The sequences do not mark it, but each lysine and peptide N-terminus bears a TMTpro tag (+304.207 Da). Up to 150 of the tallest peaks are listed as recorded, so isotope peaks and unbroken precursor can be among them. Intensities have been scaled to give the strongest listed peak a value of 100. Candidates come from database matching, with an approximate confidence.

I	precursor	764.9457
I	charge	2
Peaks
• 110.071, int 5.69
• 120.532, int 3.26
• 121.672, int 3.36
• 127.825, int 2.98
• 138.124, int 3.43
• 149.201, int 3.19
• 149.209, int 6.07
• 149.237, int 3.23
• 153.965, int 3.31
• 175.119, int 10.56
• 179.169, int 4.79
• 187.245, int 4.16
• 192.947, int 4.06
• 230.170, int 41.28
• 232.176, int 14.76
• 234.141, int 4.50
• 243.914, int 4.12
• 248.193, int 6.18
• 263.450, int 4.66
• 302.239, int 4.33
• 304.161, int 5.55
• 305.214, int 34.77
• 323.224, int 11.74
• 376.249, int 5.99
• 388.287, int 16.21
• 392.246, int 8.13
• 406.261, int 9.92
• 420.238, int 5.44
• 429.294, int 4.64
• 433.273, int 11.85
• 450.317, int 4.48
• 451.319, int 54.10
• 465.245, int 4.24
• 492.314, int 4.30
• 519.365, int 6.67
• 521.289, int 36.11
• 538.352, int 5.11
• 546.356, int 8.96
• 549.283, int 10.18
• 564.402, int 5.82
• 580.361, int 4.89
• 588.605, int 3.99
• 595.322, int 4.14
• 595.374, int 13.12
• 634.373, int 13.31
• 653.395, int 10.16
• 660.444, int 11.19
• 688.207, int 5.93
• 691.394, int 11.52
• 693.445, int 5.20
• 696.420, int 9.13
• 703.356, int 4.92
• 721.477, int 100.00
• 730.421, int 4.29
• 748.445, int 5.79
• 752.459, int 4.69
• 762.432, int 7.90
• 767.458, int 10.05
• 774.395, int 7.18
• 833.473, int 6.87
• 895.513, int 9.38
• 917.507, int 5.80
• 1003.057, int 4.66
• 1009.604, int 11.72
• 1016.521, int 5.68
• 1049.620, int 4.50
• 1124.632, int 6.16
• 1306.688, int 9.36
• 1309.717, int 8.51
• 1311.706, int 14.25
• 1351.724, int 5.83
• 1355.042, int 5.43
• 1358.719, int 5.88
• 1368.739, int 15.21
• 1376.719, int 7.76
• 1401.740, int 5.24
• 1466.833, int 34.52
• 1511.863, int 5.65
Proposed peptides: {"TDLGAATGSK": "99%"}
Formula: C53[13C]14H115N13[15N]4O22; Precursor mass error: +1.0 ppm; Intensity explained: 28%; Cleavages seen: 9 of 9; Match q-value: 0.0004; Protein: H/ACA ribonucleoprotein complex subunit 2 (Nhp2, Q9CRB2); Location: 112-121; Protein's organism: Mus musculus; Stretches of unproven order: none
Ion assignments: 305.214 intact tag, 406.261 b1+, 451.319 y1+, 521.289 b2+, 538.352 y2+, 595.374 y3+, 634.373 b3+, 691.394 b4+, 696.420 y4+, 762.432 b5+, 767.458 y5+, 833.473 b6+, 895.513 y7+

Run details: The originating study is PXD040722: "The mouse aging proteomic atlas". Source species: Mus musculus. Proteomic atlas of aging across eight mouse tissues (aorta, brain, heart, kidney, liver, lung, gastrocnemius muscle, abdominal skin) from male mice aged 6, 15, 24 and 30 months, with 4 biological replicates per age. Whole-tissue lysates and, for five tissues, a low-soluble protein-enriched fraction were analysed with TMT16plex labelling, so each multiplexed run combines all ages. Conditions of this sample: strain: C57BL/6J; genotype: wild type; mixed in run: ages 6, 15, 24 and 30 months. Digest: trypsin. The mass spectrometer used for acquisition was Orbitrap Fusion Lumos.